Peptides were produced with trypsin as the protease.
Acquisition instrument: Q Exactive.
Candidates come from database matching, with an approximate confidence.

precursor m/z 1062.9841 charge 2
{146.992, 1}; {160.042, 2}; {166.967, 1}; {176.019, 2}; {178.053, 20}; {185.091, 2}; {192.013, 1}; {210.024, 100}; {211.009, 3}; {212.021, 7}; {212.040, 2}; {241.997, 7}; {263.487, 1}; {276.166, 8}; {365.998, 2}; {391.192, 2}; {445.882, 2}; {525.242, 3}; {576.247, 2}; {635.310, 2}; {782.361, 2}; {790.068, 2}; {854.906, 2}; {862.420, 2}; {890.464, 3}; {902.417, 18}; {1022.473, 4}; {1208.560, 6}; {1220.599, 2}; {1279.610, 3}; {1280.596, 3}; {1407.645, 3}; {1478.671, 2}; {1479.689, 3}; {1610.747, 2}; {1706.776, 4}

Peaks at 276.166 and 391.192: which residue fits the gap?
The residue matching the gap of 115.026 is aspartate (D), residue mass 115.027.

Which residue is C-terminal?
Arginine (R)

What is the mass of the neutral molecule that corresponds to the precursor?
2123.954 Da. Working: subtract the proton mass 1.00728 from the m/z, then multiply by 2.

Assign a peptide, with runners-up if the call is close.
YASPPMAQAWC(+57.02)QVMLDTR, almost certain, 99%

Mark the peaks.
276.17 is y2, 391.19 is y3, 635.31 is y5, 902.42 is y15++, 1022.47 is y8, 1208.56 is y9, 1407.65 is y11, 1478.67 is y12, 1706.78 is y14

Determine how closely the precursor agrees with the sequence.
theoretical_mz=1062.9868; error=-2.6 ppm.